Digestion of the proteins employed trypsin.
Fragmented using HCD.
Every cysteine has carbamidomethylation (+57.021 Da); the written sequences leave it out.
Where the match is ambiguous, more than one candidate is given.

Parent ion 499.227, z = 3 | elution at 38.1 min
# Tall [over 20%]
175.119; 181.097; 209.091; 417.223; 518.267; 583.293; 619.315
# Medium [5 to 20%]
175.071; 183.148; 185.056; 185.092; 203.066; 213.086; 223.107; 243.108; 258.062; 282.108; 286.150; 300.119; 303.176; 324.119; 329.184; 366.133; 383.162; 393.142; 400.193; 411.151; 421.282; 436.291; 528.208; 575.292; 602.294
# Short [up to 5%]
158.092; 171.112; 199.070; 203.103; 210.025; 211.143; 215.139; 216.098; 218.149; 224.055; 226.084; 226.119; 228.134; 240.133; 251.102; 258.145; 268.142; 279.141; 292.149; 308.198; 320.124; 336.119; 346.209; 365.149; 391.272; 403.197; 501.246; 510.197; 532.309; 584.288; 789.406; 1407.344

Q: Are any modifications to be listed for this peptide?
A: No, there is none to report.

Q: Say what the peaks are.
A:
  175.119 y1 +R
  303.176 y2 +Q
  417.223 y3 +N
  518.267 y4 +T
  619.315 y5 +T
  158.092 y1-17
  286.150 y2-17
  400.193 y3-17
  501.246 y4-17
  602.294 y5-17
  209.091 b2-18
  324.119 b3-18
  411.151 b4-18
  171.112 GI internal
  175.071 DS-28 internal
  185.056 DS-18 internal
  185.092 PD-28 internal
  203.066 DS internal
  203.103 TT internal
  213.086 PD internal
  215.139 IT internal
  216.098 TN internal
  223.107 SY-28 internal
  243.108 NQ internal
  251.102 SY internal
  282.108 PDS-18 internal
  300.119 PDS internal
  336.119 YDG internal

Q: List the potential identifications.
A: EPDSYDGITTNQR, secure, 99%

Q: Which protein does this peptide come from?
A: Purine nucleoside phosphorylase LACC1 (LACC1, Q8IV20), residues 261 to 273.